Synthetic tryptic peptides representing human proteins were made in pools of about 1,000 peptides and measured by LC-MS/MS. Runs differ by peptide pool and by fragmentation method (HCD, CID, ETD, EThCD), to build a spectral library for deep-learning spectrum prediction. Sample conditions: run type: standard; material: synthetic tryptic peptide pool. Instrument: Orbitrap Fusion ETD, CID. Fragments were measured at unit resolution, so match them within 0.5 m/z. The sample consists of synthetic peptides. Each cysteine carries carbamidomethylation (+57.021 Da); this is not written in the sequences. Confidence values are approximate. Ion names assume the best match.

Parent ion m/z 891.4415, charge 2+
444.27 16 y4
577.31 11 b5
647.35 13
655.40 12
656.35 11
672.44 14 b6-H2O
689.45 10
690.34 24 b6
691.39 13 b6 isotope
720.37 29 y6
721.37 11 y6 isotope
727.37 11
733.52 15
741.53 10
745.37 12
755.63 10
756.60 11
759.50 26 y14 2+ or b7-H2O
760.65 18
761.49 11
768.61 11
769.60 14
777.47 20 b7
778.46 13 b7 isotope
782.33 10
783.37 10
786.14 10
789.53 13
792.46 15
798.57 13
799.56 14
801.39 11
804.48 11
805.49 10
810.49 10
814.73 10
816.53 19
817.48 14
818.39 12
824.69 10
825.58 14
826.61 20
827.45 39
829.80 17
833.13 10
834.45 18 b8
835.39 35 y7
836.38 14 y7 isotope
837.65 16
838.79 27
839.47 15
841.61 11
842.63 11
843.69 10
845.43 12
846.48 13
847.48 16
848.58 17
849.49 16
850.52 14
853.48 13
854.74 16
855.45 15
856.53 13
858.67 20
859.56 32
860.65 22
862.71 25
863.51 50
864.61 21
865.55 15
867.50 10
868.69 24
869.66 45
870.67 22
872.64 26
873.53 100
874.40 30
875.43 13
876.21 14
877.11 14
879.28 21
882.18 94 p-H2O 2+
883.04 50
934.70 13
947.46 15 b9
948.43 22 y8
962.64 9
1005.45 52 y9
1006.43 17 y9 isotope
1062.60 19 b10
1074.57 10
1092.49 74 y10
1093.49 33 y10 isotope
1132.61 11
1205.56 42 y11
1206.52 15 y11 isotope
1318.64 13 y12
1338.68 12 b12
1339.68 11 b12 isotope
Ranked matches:
1. YTAQLLSGLDYLHSNS [0.99]
Modifications: none; Molecular formula: C79H120N20O27; Monoisotopic mass: 1780.8632 Da; Intensity explained: 34%; Cleavages seen: 8 of 15; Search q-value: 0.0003; Residues the ladder does not order: Y1-Q4, Y11-L12, H13-S16